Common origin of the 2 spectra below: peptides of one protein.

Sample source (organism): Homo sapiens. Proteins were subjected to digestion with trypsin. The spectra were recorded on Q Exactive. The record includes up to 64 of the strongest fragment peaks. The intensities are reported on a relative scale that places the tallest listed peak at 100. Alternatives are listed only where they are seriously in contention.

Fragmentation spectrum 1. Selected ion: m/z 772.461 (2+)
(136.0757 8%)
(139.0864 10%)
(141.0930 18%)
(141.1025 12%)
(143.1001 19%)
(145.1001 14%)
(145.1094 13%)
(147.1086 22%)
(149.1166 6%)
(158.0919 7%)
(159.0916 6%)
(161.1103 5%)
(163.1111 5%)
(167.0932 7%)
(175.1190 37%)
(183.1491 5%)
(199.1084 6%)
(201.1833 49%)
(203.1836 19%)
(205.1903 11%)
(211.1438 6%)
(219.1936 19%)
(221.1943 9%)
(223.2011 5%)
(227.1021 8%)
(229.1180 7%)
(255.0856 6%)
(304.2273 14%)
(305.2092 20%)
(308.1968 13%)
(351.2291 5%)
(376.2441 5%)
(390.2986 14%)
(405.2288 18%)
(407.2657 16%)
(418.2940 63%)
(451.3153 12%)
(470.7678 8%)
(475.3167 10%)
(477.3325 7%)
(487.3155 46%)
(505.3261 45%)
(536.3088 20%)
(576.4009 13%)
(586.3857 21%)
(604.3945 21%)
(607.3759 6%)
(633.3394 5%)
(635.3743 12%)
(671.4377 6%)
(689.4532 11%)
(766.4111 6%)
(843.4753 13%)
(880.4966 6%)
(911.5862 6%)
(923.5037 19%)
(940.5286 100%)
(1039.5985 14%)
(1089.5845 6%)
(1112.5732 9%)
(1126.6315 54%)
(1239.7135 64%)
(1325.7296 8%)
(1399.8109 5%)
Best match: [iTRAQ8plex]-LSVPPLVEVMR (high, 99%)
Ions assigned:
* 940.5286 = y8
* 418.2940 = b1
* 1126.6315 = y10
* 487.3155 = b2-H2O
* 505.3261 = b2
* 175.1190 = y1
* 604.3945 = b3
* 586.3857 = b3-H2O
* 536.3088 = internal-PPLVE
* 923.5037 = y8-NH3
* 405.2288 = y3
* 407.2657 = internal-VPPL
* 1039.5985 = y9
* 390.2986 = a1
* 843.4753 = y7
* 308.1968 = internal-PPL
* 576.4009 = a3
* 635.3743 = internal-PPLVEV
* 470.7678 = y8^2+
* 158.0919 = y1-NH3
* 229.1180 = internal-VE
* 477.3325 = a2
* 211.1438 = internal-PL
* 911.5862 = b6
* 183.1491 = internal-PL-CO
* 633.3394 = y5

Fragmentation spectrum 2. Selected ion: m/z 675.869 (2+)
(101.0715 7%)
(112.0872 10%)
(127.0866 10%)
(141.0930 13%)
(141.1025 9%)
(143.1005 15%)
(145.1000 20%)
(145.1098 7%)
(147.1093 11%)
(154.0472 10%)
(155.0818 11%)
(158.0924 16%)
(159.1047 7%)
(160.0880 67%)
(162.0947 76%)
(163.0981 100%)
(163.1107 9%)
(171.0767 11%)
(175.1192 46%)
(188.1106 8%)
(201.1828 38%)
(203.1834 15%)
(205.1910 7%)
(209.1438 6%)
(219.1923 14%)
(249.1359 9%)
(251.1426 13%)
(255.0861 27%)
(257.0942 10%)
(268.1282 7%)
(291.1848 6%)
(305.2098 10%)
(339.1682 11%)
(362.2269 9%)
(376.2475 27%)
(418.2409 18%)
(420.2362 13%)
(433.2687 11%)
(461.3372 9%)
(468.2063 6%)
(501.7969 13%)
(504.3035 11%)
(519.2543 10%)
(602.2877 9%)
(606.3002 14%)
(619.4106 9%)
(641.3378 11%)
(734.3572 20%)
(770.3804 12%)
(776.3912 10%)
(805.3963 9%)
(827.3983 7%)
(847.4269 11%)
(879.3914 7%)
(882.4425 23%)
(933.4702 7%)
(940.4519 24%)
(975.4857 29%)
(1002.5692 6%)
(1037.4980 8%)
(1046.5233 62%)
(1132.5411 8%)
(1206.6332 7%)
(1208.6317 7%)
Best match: [iTRAQ8plex]-AGAAGTAEATAR (high, 99%)
Ions assigned:
* 175.1192 = y1
* 975.4857 = y11
* 376.2475 = b1
* 418.2409 = y4
* 158.0924 = y1-NH3
* 847.4269 = y9
* 433.2687 = b2
* 504.3035 = b3
* 776.3912 = y8
* 112.0872 = R-NH3 immonium

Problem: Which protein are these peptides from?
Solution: Basal cell adhesion molecule (BCAM, P50895).

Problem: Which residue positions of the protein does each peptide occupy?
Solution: LSVPPLVEVMR (35-45), AGAAGTAEATAR (129-140).

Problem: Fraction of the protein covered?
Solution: They account for 23 of the protein's 628 residues (4%).